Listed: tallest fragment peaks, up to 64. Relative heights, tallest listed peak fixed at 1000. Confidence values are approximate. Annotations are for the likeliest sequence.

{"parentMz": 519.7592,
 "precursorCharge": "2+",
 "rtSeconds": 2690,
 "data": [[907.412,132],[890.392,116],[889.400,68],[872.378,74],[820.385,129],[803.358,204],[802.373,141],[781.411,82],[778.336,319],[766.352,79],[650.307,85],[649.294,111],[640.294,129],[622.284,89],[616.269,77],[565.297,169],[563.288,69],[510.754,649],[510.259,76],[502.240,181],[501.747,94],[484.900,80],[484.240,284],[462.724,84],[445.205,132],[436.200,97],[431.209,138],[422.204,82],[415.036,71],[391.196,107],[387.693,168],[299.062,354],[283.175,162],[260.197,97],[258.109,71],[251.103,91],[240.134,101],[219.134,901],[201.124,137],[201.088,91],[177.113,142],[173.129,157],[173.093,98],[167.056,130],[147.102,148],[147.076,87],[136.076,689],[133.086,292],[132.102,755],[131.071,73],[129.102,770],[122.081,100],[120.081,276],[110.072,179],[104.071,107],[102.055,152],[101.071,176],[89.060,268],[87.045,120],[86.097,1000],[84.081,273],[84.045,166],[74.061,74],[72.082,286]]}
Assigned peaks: 132.102 -> y1+, 219.134 -> y2+, 781.411 -> y7+, 258.109 -> b2+, 820.385 -> b7+, 907.412 -> b8+, 201.124 -> y2-H2O+, 640.294 -> b6-NH3+, 802.373 -> b7-H2O+, 803.358 -> b7-NH3+, 889.400 -> b8-H2O+, 890.392 -> b8-NH3+, 445.205 -> b8-H2O++, 101.071 -> a1+, 510.754 -> parent-H2O++, 251.103 -> int SY, 84.045 -> immonium E-H2O, 84.081 -> immonium K-NH3, 86.097 -> immonium L/I, 102.055 -> immonium E, 136.076 -> immonium Y
Suggested sequence: QEKPSSYSL (confidence 90%)
Monoisotopic mass: 1037.5029 Da | Precursor error: +0.9 ppm | Intensity explained: 48% | Cleavages seen: 3 of 8 | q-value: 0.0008 | Source protein: Centrosomal protein of 104 kDa (CEP104, O60308) | Protein positions: 342-350 | Observed mass: 1037.504 Da

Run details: Organism of origin: Homo sapiens. Experimental condition: strain: HMy2.C1R transfected with HLA-B*40:02; material: B lymphoblastoid cells; extract: HLA class I-bound peptides (W6/32 immunoaffinity, acid elution). No protease step here; the peptides were measured undigested. Instrument used: Q Exactive. Fragmentation used: HCD.